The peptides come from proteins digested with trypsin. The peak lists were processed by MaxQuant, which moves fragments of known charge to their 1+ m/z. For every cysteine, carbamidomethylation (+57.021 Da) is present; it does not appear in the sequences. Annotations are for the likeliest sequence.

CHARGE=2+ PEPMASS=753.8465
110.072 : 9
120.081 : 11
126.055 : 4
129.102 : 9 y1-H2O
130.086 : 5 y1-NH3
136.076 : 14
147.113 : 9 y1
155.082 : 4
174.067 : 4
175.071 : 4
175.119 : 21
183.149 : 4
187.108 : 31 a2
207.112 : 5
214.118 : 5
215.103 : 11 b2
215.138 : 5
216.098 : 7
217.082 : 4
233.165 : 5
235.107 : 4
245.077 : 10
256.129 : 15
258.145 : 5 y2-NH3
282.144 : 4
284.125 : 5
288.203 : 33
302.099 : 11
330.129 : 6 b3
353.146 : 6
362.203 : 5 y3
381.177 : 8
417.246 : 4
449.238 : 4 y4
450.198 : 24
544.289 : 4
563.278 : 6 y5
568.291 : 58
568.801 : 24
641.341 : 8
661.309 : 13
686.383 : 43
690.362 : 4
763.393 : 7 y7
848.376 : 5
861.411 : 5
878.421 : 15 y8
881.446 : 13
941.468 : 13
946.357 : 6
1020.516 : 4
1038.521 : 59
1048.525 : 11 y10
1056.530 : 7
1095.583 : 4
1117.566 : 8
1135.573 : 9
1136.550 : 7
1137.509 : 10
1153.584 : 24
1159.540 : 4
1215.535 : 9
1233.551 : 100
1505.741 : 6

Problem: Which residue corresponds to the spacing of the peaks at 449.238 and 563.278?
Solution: Subtraction gives 114.040, which matches the residue mass of asparagine (N) (114.043).

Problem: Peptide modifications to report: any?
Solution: No modifications to list.

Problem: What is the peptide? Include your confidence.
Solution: DVDEGIDSLNSSQK (confidence 99%)

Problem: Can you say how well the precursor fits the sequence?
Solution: Theoretical m/z 753.8495; mass error -4.0 ppm.